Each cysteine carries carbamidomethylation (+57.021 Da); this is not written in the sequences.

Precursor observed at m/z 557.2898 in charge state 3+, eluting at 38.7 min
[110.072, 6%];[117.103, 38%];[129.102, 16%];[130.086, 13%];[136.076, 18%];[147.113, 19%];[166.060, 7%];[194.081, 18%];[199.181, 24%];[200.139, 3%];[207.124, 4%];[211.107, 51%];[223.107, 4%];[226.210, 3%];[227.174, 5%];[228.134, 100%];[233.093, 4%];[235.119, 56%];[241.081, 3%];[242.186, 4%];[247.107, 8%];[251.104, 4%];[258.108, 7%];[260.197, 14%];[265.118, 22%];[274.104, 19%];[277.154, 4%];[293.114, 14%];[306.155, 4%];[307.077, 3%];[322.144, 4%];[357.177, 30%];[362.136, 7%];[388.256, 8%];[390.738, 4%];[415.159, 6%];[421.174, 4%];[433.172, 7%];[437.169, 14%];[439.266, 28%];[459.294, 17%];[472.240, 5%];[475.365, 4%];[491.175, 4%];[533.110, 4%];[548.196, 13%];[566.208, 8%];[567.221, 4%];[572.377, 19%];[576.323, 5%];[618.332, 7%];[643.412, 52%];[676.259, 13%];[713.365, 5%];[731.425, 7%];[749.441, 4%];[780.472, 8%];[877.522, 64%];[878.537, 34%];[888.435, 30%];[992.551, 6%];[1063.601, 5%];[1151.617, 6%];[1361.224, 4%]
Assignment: VQEYSADPHAIAGALK, 0.99
Modified residues: none | Precursor mass error: +0.3 ppm | Intensity explained: 68% | Bonds covered: 11 of 15 | Organism: Homo sapiens
Fragment ions:
[110.072, 6%] [H immonium];[117.103, 38%] [?];[129.102, 16%] [y1-H2O+];[130.086, 13%] [y1-NH3+];[136.076, 18%] [Y immonium];[147.113, 19%] [y1+];[166.060, 7%] [?];[194.081, 18%] [?];[199.181, 24%] [?];[200.139, 3%] [a2+];[207.124, 4%] [int. PH-CO];[211.107, 51%] [b2-NH3+];[223.107, 4%] [int. YS-CO];[226.210, 3%] [?];[227.174, 5%] [?];[228.134, 100%] [b2+];[233.093, 4%] [int. YS-H2O];[235.119, 56%] [int. PH];[241.081, 3%] [?];[242.186, 4%] [y2-H2O+];[247.107, 8%] [?];[251.104, 4%] [int. YS];[258.108, 7%] [int. QE];[260.197, 14%] [y2+];[265.118, 22%] [int. EY-CO];[274.104, 19%] [int. SAD];[277.154, 4%] [?];[293.114, 14%] [int. EY];[306.155, 4%] [int. PHA];[307.077, 3%] [?];[322.144, 4%] [?];[357.177, 30%] [b3+];[362.136, 7%] [?];[388.256, 8%] [y4+];[390.738, 4%] [y8++];[415.159, 6%] [?];[421.174, 4%] [int. QEY];[433.172, 7%] [?];[437.169, 14%] [int. YSAD];[439.266, 28%] [y9++];[459.294, 17%] [y5+];[472.240, 5%] [?];[475.365, 4%] [?];[491.175, 4%] [?];[533.110, 4%] [?];[548.196, 13%] [?];[566.208, 8%] [?];[567.221, 4%] [?];[572.377, 19%] [y6+];[576.323, 5%] [?];[618.332, 7%] [?];[643.412, 52%] [y7+];[676.259, 13%] [?];[713.365, 5%] [?];[731.425, 7%] [?];[749.441, 4%] [?];[780.472, 8%] [y8+];[877.522, 64%] [y9+];[878.537, 34%] [?];[888.435, 30%] [?];[992.551, 6%] [y10+];[1063.601, 5%] [?];[1151.617, 6%] [?];[1361.224, 4%] [?]

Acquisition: Sample source (organism): Homo sapiens. The method of fragmentation was HCD.